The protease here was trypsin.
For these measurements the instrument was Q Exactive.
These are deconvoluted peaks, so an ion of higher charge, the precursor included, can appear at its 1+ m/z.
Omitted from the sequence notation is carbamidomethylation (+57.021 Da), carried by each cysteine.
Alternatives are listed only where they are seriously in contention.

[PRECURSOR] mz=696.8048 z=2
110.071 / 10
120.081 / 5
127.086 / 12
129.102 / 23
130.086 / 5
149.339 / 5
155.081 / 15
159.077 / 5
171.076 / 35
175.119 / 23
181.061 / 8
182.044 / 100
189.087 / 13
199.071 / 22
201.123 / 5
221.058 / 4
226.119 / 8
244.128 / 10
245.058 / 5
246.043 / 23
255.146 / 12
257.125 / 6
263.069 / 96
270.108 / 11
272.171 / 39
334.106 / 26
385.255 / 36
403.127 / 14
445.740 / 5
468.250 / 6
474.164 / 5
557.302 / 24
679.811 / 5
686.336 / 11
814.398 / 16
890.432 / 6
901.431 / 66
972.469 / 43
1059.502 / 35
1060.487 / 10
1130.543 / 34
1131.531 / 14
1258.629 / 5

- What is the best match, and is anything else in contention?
  DM[Oxidation]ASASQEGDLPR - firm, 99%

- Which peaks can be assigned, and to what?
  internal AS = 159.08 | y1 = 175.12 | b2-CH4SO = 199.07 | b2-H2O = 245.06 | y2-NH3 = 255.15 | b2 = 263.07 | b3-CH4SO = 270.11 | y2 = 272.17 | b3 = 334.11 | y3 = 385.26 | b4-H2O = 403.13 | b5-H2O = 474.16 | y5 = 557.30 | y6 = 686.34 | y7 = 814.40 | y8 = 901.43 | y9 = 972.47 | y10 = 1059.50 | y11 = 1130.54

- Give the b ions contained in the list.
  b2 and b3.